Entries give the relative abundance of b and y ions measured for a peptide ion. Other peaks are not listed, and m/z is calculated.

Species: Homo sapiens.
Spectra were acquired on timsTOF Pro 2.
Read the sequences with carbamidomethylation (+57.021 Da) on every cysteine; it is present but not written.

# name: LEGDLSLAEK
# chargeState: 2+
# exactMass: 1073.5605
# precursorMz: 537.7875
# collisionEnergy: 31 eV
	243.1339(23%) = b2
	276.1554(27%) = y2
	347.1925(35%) = y3
	415.1823(23%) = b4
	460.2766(21%) = y4
	547.3086(21%) = y5
	615.2985(18%) = b6
	660.3926(31%) = y6
	775.4196(15%) = y7
	832.4411(100%) = y8
	928.4622(22%) = b9
	961.4836(29%) = y9

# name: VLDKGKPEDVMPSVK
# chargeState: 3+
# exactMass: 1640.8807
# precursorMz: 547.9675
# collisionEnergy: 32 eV
	430.2660(50%) = y4
	491.7638(47%) = b9^2
	501.2522(100%) = y9^2
	541.2980(58%) = b10^2
	561.3065(21%) = y5
	641.3981(41%) = b6
	655.3447(40%) = b12^2
	657.8579(59%) = y12^2
	715.3714(44%) = y13^2
	738.4509(54%) = b7
	771.9135(59%) = y14^2
	775.4019(24%) = y7
	982.5204(48%) = b9
	1001.4972(48%) = y9
	1081.5887(49%) = b10

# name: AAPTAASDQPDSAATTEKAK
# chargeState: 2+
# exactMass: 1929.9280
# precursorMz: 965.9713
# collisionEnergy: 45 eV
	341.1819(100%) = b4
	412.2191(65%) = b5
	483.2562(73%) = b6
	570.2882(18%) = b7
	576.3351(30%) = y5
	685.3151(55%) = b8
	748.4199(70%) = y7
	813.3737(31%) = b9
	819.4570(18%) = y8
	906.4891(36%) = y9
	1025.4535(40%) = b11
	1118.5688(53%) = y11
	1183.5226(38%) = b13
	1246.6273(53%) = y12
	1361.6543(60%) = y13
	1590.7606(8%) = y16

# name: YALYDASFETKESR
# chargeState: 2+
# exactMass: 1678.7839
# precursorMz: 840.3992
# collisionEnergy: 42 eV
	235.1077(32%) = b2
	348.1918(79%) = b3
	519.2885(40%) = y4
	620.3362(40%) = y5
	626.2820(36%) = b5
	697.3192(28%) = b6
	749.3788(36%) = y6
	784.3512(60%) = b7
	896.4472(34%) = y7
	931.4196(31%) = b8
	983.4792(100%) = y8
	1054.5164(51%) = y9
	1060.4622(42%) = b9
	1169.5433(55%) = y10
	1332.6067(13%) = y11
	1445.6907(34%) = y12
	1505.6794(26%) = b13

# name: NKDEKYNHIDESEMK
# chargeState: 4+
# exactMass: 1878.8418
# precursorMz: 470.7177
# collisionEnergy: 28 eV
	358.1721(44%) = b3
	407.1959(51%) = y3
	487.2147(7%) = b4
	494.2279(46%) = y4
	515.2410(46%) = b8^2
	623.2705(58%) = y5
	633.2770(38%) = y10^2
	693.8179(21%) = b11^2
	738.2974(62%) = y6
	761.8458(69%) = y12^2
	778.3730(53%) = b6
	801.8552(100%) = b13^2
	851.3815(30%) = y7
	883.4067(43%) = y14^2
	1029.4749(16%) = b8

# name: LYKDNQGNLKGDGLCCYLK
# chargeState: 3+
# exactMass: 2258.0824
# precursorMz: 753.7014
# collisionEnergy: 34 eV
	634.3195(72%) = b5
	663.8309(100%) = y11^2
	673.8386(57%) = b12^2
	743.3215(52%) = y5
	749.3630(91%) = y13^2
	870.4138(67%) = y15^2
	913.4270(59%) = y7
	927.9273(42%) = y16^2
	933.4424(18%) = b8
	991.9748(68%) = y17^2
	1046.5265(32%) = b9
	1085.4755(7%) = y9
	1174.6215(59%) = b10
	1213.5704(36%) = y10
	1231.6429(28%) = b11

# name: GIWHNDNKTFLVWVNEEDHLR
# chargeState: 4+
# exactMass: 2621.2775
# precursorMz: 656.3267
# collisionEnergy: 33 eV
	288.2030(27%) = y2
	399.6907(65%) = y6^2
	425.2619(54%) = y3
	456.7121(100%) = y7^2
	483.2330(27%) = b8^2
	494.2510(15%) = b4
	506.2463(58%) = y8^2
	533.7569(49%) = b9^2
	540.2889(36%) = y4
	599.2860(57%) = y9^2
	607.2911(31%) = b10^2
	608.2939(49%) = b5
	648.8202(51%) = y10^2
	663.8331(45%) = b11^2
	669.3315(73%) = y5
	705.3622(22%) = y11^2
	713.3673(50%) = b12^2
	723.3209(44%) = b6
	778.8964(76%) = y12^2
	798.3741(39%) = y6
	829.4203(41%) = y13^2
	837.3638(29%) = b7
	855.9412(35%) = b14^2
	912.4170(52%) = y7
	912.9626(54%) = b15^2
	965.4588(5%) = b8
	1011.4854(47%) = y8
	1099.5187(41%) = b18^2
	1197.5647(28%) = y9
	1213.5748(39%) = b10
	1409.7172(21%) = y11

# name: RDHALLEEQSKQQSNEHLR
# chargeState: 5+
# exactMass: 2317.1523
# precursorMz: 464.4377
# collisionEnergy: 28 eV
	272.1353(39%) = b2
	288.2030(35%) = y2
	378.1934(57%) = y6^2
	409.1942(62%) = b3
	418.2247(21%) = b7^2
	425.2619(78%) = y3
	480.2314(50%) = b4
	554.3045(31%) = y4
	570.2994(35%) = y9^2
	593.3154(29%) = b5
	613.8154(100%) = y10^2
	668.3475(41%) = y5
	706.3995(12%) = b6
	742.3660(38%) = y12^2
	755.3795(36%) = y6
	835.4421(21%) = b7
	882.9348(82%) = b15^2
	883.4380(12%) = y7
	964.4847(25%) = b8
	1011.4966(11%) = y8
	1139.5916(23%) = y9
	1179.5753(18%) = b10
	1307.6703(22%) = b11

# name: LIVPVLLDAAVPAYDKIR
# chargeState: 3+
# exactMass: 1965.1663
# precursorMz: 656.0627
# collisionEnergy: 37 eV
	423.2966(58%) = b4
	431.7427(100%) = y7^2
	722.9116(55%) = y13^2
	862.4781(61%) = y7
	934.5972(41%) = b9
	1103.6207(62%) = y10
	1218.6477(36%) = y11
	1331.7318(61%) = y12

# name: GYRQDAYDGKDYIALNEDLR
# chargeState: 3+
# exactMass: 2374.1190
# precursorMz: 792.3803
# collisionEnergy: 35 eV
	288.2030(67%) = y2
	472.2640(99%) = y8^2
	532.2725(28%) = y4
	577.7649(74%) = b10^2
	620.2787(24%) = b5
	635.2784(100%) = b11^2
	646.3155(62%) = y5
	675.3566(42%) = y11^2
	691.3158(36%) = b6
	703.8674(32%) = y12^2
	716.8101(53%) = b12^2
	759.3995(74%) = y6
	761.3808(66%) = y13^2
	773.3521(46%) = b13^2
	808.8706(39%) = b14^2
	830.4366(39%) = y7
	854.3792(47%) = b7
	865.4127(66%) = b15^2
	878.4310(68%) = y15^2
	922.4341(36%) = b16^2
	935.9445(14%) = y16^2
	943.5207(38%) = y8
	969.4061(43%) = b8
	1026.4276(47%) = b9
	1044.4689(49%) = b18^2
	1101.0109(40%) = b19^2
	1106.5841(28%) = y9
	1154.5225(45%) = b10
	1221.6110(41%) = y10
	1545.6969(45%) = b13

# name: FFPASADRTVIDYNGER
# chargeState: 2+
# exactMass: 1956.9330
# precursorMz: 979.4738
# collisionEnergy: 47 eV
	638.2892(100%) = y5
	866.4003(67%) = y7
	1066.5164(59%) = y9
	1205.6313(58%) = b11
	1320.6583(72%) = b12

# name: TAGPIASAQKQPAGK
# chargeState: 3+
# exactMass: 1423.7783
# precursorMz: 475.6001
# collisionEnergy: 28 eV
	372.2242(100%) = y4
	414.2403(81%) = y8^2
	457.7563(91%) = y9^2
	493.2749(91%) = y10^2
	500.2827(54%) = y5
	527.2880(43%) = b11^2
	549.8170(99%) = y11^2
	598.3433(98%) = y12^2
	626.8541(99%) = y13^2
	628.3777(33%) = y6
	662.3726(39%) = y14^2
	756.4363(63%) = y7
	827.4734(31%) = y8
	914.5054(55%) = y9
	985.5425(62%) = y10
	1098.6266(87%) = y11

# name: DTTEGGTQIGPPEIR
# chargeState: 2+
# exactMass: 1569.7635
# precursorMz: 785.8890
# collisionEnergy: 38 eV
	288.2030(37%) = y2
	417.2456(22%) = y3
	504.1936(100%) = b5
	561.2151(65%) = b6
	611.3511(24%) = y5
	662.2628(21%) = b7
	668.3726(60%) = y6
	781.4567(37%) = y7
	790.3214(29%) = b8
	903.4054(12%) = b9
	960.4269(25%) = b10
	1010.5629(35%) = y9
	1067.5844(16%) = y10
	1124.6058(22%) = y11
	1253.6484(19%) = y12
	1283.5750(14%) = b13
	1354.6962(18%) = y13

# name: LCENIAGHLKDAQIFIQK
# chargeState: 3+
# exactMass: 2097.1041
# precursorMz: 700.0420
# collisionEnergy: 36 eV
	274.1220(44%) = b2
	275.1714(28%) = y2
	388.2554(18%) = y3
	517.2075(30%) = b4
	535.3239(33%) = y4
	545.8164(41%) = y9^2
	602.3585(45%) = y10^2
	626.3112(46%) = b11^2
	630.2916(74%) = b5
	648.4079(33%) = y5
	670.8879(81%) = y11^2
	699.3986(29%) = y12^2
	701.3287(76%) = b6
	725.8590(43%) = b13^2
	734.9172(100%) = y13^2
	776.4665(35%) = y6
	791.4592(38%) = y14^2
	847.5036(18%) = y7
	848.4807(37%) = y15^2
	913.0020(86%) = y16^2
	962.5306(27%) = y8
	993.0173(63%) = y17^2
	1090.6255(5%) = y9
	1203.7096(26%) = y10
	1450.7107(27%) = b13